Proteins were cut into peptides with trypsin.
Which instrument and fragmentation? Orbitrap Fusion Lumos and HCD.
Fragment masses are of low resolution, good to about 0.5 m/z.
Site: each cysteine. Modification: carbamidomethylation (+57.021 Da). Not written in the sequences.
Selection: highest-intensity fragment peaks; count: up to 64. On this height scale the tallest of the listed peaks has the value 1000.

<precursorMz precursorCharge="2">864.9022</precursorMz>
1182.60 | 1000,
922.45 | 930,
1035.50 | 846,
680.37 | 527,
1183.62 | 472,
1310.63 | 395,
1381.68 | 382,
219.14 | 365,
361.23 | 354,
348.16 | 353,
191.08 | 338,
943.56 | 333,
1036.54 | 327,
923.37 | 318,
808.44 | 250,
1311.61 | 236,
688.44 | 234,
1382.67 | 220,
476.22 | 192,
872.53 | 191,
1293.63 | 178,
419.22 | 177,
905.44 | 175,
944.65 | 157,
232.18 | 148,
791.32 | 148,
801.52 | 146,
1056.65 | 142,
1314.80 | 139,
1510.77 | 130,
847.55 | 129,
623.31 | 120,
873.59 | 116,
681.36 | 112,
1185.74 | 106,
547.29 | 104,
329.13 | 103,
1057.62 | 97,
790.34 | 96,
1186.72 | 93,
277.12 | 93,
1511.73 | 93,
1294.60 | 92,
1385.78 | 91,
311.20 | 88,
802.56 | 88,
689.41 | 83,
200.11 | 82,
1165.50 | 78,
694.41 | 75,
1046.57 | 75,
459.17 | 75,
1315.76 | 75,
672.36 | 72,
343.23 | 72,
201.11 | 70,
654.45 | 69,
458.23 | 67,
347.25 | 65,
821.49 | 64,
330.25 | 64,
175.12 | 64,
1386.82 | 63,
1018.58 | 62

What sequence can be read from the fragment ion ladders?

Precursor (2+) at m/z 864.9022: neutral mass 1727.790 Da.

y ions in order from the C-terminus, measured from water plus a proton (19.018):
y1 175.12: +156.10 = R
y2 232.18: +57.06 = G
y3 361.23: +129.05 = E
y4 476.22: +114.99 = D
y5 623.31: +147.09 = F
y6 680.37: +57.06 = G
y7 808.44: +128.07 = K/Q
y8 922.45: +114.01 = N
y9 1035.50: +113.05 = L/I
y10 1182.60: +147.10 = F
y11 1310.63: +128.03 = K/Q
y12 1381.68: +71.05 = A
y13 1510.77: +129.09 = E
Last y -> MH+ (whole peptide): 218.03 = possibly A + F, or A + M(+15.99), or M + S (order not shown)

The b series is read from the N-terminus and starts from a proton (1.007):
b2 219.14: +218.13 = possibly A + F, or A + M(+15.99), or M + S (order not shown)
b3 348.16: +129.02 = E
b4 419.22: +71.06 = A
b5 547.29: +128.07 = K/Q
b6 694.41: +147.12 = F

From these steps alone: {218.13}EA(K/Q)FLN(K/Q)GFDEGR. I and L are not distinguished.

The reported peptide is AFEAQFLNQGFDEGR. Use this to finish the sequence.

218.13: AF, 218.106 by calculation
Its calculated mass is 1727.790 Da, and the precursor gives 1727.790.

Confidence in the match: 0.99
Peak annotations:
| m/z | ion |
|---|---|
| 175.12 | y1 |
| 191.08 | a2 |
| 219.14 | b2 |
| 232.18 | y2 |
| 343.23 | y3-H2O |
| 348.16 | b3 |
| 361.23 | y3 |
| 419.22 | b4 |
| 458.23 | y4-H2O |
| 459.17 | y4-NH3 |
| 476.22 | y4 |
| 547.29 | b5 |
| 623.31 | y5 |
| 680.37 | y6 |
| 681.36 | y6 13C |
| 694.41 | b6 |
| 790.34 | y7-H2O or b7-NH3 |
| 791.32 | y7-NH3 |
| 808.44 | y7 |
| 905.44 | y8-NH3 |
| 922.45 | y8 |
| 923.37 | y8 13C |
| 1018.58 | y9-NH3 |
| 1035.50 | y9 |
| 1036.54 | y9 13C |
| 1165.50 | y10-NH3 |
| 1182.60 | y10 |
| 1183.62 | y10 13C |
| 1293.63 | y11-NH3 |
| 1294.60 | y11-NH3 13C |
| 1310.63 | y11 |
| 1311.61 | y11 13C |
| 1381.68 | y12 |
| 1382.67 | y12 13C |
| 1510.77 | y13 |
| 1511.73 | y13 13C |